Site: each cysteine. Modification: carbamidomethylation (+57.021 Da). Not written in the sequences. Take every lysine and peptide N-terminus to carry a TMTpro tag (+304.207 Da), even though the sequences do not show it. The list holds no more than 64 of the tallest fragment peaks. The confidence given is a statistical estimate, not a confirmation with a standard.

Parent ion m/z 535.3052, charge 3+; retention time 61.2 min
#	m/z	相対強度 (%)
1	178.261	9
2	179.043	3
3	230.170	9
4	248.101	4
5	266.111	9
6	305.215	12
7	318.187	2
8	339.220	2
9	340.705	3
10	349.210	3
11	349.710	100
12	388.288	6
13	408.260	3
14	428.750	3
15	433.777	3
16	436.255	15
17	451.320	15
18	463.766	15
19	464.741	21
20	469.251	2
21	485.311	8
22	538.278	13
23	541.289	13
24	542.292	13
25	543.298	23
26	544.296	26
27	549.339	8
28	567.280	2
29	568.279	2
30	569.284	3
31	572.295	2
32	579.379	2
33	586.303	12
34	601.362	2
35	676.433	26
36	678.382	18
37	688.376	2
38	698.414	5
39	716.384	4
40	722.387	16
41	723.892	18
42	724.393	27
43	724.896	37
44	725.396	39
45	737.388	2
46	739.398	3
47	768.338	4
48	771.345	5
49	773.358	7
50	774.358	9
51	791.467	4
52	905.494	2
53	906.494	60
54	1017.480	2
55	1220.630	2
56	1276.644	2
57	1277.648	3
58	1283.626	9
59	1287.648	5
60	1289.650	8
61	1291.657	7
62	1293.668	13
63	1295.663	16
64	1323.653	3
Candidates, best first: no confident match

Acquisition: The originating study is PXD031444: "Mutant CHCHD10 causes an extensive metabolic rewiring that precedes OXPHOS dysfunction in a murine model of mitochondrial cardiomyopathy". In terms of species, the sample is from Mus musculus. Sample conditions: material: heart. The proteins underwent trypsin digestion. The fragmentation method was HCD, and the measurements were made on Orbitrap Fusion Lumos.